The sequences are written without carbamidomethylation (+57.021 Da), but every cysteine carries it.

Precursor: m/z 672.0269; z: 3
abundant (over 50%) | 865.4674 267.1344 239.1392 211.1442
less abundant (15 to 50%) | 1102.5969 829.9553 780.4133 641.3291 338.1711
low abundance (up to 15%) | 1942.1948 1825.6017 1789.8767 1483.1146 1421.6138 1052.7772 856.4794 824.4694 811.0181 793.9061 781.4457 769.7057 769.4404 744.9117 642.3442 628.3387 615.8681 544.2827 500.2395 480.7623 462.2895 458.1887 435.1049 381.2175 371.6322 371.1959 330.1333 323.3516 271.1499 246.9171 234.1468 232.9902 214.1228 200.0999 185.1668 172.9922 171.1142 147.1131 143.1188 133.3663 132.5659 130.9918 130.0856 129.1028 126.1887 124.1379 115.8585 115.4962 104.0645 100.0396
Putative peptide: (+42.01)-LEAVAEEKPHVKPYFSK
Confidence in the match: firm
Modified residues: acetylation on the N-terminus
Elemental formula: C94H144N22O27
Precursor error: +0.9 ppm
Intensity explained: 50%
Cleavages seen: 9 of 16
Protein: Myosin light chain kinase, smooth muscle (MYLK, Q15746)
Taxon: Homo sapiens
Neutral mass: 2013.059 Da
Residues the ladder does not order: L1-E2, A5-K8, P9-K12
Annotation: 129.1028 -> y1-18, 130.0856 -> y1-17, 143.1188 -> int AV-28, 147.1131 -> y1, 171.1142 -> int AV, 234.1468 -> y2, 267.1344 -> b2-18, 338.1711 -> b3-18, 371.1959 -> int EAVA, 381.2175 -> y3, 544.2827 -> y4, 641.3291 -> y5, 780.4133 -> y13^2+, 829.9553 -> y14^2+, 865.4674 -> y15^2+, 1102.5969 -> y9

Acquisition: Organism of origin: Homo sapiens. Fragmentation was carried out by HCD.